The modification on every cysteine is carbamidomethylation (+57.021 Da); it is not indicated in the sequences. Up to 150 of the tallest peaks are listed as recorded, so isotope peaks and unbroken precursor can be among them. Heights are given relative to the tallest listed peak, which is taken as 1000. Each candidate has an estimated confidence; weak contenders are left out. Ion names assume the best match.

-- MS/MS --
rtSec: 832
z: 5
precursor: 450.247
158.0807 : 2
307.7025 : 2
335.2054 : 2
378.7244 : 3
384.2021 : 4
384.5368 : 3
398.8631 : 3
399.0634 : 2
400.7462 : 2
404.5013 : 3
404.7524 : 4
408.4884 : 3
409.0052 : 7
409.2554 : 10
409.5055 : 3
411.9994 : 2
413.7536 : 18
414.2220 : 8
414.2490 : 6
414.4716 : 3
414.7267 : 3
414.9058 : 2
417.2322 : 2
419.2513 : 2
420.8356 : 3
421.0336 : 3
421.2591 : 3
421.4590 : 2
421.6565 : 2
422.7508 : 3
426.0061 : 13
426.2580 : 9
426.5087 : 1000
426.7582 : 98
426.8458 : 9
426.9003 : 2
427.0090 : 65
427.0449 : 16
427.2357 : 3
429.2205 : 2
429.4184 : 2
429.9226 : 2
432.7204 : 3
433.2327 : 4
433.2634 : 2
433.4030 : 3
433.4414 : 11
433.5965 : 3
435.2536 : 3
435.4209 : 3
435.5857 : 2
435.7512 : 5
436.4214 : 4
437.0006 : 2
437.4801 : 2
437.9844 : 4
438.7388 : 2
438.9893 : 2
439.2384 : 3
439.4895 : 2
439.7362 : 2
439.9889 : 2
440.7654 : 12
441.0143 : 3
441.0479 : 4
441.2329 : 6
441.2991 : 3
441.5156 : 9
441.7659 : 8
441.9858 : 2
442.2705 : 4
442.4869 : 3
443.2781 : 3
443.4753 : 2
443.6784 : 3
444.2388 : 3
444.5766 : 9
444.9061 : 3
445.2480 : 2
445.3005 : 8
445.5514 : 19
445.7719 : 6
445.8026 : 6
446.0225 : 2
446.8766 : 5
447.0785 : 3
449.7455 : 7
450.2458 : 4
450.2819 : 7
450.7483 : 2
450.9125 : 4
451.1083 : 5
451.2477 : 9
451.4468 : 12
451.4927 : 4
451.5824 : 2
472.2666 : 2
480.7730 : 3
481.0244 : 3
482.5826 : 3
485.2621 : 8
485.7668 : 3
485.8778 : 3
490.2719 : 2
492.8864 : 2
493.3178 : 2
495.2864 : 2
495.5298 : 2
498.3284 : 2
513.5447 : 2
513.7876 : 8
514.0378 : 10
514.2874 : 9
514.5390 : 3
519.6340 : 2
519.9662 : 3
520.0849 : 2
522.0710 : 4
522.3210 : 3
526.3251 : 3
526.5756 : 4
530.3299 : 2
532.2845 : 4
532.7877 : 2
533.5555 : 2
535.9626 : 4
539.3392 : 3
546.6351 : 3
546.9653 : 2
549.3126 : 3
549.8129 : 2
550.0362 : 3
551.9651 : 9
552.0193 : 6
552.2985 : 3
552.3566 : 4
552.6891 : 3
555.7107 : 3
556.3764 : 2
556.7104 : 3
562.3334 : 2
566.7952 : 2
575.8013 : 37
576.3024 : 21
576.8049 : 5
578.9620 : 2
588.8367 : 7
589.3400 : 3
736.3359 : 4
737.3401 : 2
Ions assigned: 736.3359 -> y7 | 432.7204 -> y8^2+ +K | 532.2845 -> y10^2+ +AK | 575.8013 -> y11^2+ +S | 384.2021 -> y11^3+ | 426.9003 -> y12^3+ +K | 335.2054 -> b6^2+ | 485.2621 -> b9^2+ +NDA | 549.3126 -> b10^2+ +K | 566.7952 -> y11-H2O^2+ | 441.2329 -> b8-NH3^2+ | 450.2458 -> p^5+ | 384.5368 -> y11^3+ iso1 | 427.2357 -> y12^3+ iso1 | 485.7668 -> b9^2+ iso1 | 532.7877 -> y10^2+ iso1 | 549.8129 -> b10^2+ iso1 | 576.3024 -> y11^2+ iso1 | 576.8049 -> y11^2+ iso2 | 737.3401 -> y7 iso1
Candidate sequences: {"ARTRLANDAKSAKKGGGDRQF": 0.60}
Precursor neutral mass: 2246.199 Da

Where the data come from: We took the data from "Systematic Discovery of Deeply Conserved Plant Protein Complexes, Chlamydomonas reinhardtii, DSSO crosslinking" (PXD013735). The sample material stems from Chlamydomonas reinhardtii. The sample: run type: fraction series; strain: UTEX 90; material: whole-cell native extract; treatment: DSSO crosslinking (0.5 mM, 1 hour); extract: size exclusion chromatography fraction of native extract; fraction: SEC fraction 15. Protease: chymotrypsin. The spectra come from Orbitrap Fusion Lumos, and fragmentation was by CID.